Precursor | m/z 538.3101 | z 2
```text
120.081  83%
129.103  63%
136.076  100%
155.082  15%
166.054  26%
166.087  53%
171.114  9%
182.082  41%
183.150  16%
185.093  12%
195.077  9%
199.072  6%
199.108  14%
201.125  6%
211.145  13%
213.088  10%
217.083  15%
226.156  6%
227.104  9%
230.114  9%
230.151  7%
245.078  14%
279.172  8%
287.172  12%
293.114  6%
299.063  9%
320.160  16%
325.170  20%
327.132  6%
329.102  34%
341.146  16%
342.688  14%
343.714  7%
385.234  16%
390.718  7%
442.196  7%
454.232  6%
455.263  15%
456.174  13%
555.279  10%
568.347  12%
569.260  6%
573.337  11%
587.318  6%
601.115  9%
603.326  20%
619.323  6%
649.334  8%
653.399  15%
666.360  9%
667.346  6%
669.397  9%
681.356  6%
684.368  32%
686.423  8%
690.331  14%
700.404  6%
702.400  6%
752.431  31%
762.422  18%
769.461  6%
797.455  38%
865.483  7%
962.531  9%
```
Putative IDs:
  IPTKQTQIF, probability 0.99
PTMs: none
Molecular formula: C50H82N12O14
Theoretical neutral mass: 1074.6073 Da
Matched intensity: 29%
Backbone bonds with an ion: 6 of 8
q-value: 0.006
Fragment matches:
imm F 120.081
y1 166.087
a2 183.150
b2 211.145
y2 279.172
b7-NH3²⁺ 390.718
int. PTKQ 455.263
b5 568.347
b6 669.397
int. PTKQTQ 684.368
a7 769.461
b7 797.455
y7 865.483
y8 962.531

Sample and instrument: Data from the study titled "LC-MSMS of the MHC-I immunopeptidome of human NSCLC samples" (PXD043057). The analysed material came from Homo sapiens. Sample conditions: material: lung tumor tissue; clinical group: non-small cell lung carcinoma; extract: MHC class I immunoprecipitation (W6/32), eluted peptides. The peptides were not produced by a protease digestion step. The instrument in this experiment was orbitrap.